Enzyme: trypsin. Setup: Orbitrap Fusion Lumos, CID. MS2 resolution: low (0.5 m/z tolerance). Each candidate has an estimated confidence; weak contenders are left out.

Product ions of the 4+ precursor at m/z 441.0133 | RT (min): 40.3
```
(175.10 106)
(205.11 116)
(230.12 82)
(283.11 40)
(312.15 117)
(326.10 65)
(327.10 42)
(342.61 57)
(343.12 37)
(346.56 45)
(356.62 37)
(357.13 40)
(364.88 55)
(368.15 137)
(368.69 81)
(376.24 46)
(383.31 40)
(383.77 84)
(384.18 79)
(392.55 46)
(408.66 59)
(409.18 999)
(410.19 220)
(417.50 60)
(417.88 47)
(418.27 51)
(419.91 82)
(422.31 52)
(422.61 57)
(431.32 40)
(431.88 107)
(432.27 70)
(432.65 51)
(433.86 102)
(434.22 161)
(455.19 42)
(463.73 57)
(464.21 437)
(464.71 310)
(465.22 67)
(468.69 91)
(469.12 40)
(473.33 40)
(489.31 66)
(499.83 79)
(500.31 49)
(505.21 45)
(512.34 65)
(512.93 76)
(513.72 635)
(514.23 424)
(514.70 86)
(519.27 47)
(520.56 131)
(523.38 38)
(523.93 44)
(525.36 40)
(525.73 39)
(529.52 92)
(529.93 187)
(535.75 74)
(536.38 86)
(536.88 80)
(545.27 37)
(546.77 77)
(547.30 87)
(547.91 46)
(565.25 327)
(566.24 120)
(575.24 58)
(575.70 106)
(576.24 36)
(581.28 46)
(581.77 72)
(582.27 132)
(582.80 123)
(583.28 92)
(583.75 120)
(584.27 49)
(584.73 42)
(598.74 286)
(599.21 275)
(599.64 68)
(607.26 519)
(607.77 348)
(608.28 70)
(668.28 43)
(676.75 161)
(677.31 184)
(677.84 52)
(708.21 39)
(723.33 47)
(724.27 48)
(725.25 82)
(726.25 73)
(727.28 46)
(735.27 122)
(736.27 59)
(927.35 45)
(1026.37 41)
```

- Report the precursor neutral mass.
  The expression (m/z − 1.00728) × 4 evaluates to 1760.024 Da.

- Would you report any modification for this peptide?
  Yes, it carries a TMT 6/10/11-plex tag on the N-terminus.

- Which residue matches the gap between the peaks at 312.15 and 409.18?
  Measured gap 97.03 versus residue mass 97.05: a match to proline (P).

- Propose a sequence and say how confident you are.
  (tmt)-HAAVLHVPAARPHR
Confidence in the match: 90%
Not ruled out: nothing close

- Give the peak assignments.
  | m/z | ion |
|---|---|
| 175.10 | y1 |
| 205.11 | y3²⁺ |
| 312.15 | y2 |
| 409.18 | y3 |
| 520.56 | y9²⁺ |
| 529.93 | b13³⁺ |
| 547.30 | y4-H2O |
| 565.25 | y4 |
| 566.24 | y4 iso1 |
| 598.74 | b10²⁺ |
| 677.31 | b11²⁺ |
| 725.25 | b12²⁺ |

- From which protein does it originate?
  Protein unc-93 homolog A (UNC93A, A0AAA9SQV8, Bos taurus), residues 48 to 61.